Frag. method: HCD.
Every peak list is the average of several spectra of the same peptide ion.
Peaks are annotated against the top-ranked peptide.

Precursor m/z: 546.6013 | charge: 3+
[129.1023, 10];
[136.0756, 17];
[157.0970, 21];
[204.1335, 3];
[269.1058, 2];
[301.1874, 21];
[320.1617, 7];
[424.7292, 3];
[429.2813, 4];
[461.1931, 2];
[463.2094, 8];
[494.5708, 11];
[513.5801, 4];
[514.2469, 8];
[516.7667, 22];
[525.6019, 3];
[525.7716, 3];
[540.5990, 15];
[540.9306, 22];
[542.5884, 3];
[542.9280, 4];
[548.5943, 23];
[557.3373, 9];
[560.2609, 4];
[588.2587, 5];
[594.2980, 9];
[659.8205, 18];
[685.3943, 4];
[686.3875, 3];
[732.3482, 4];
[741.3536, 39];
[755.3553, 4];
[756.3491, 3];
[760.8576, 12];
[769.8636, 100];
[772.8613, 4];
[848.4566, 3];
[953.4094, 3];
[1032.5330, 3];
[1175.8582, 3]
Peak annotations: y2 at 204.13, y3 at 301.19, y4 at 429.28, y5 at 557.34, y6 at 685.39, y7 at 848.46, y7²⁺ at 424.73, y8²⁺ at 525.77, y9²⁺ at 594.30, y10²⁺ at 659.82, y11²⁺ at 741.35, y11³⁺ at 494.57, y12²⁺ at 769.86, y12³⁺ at 513.58, b2 at 157.10, b3 at 320.16, b5 at 588.26, b7 at 953.41, a2 at 129.10, a5 at 560.26, p-H2O³⁺ at 540.60, p-NH3³⁺ at 540.93, internal MH at 269.11, imm(Y) at 136.08, y6 isotope at 686.39
Peptide call: VGYMHW[Oxidation]YQQKPGK
Confidence: near certain
Mods: oxidation on W6 | Molecular formula: C76H108N20O19S | Cleavages seen: 11 of 12 | Stretches of unproven order: G12-K13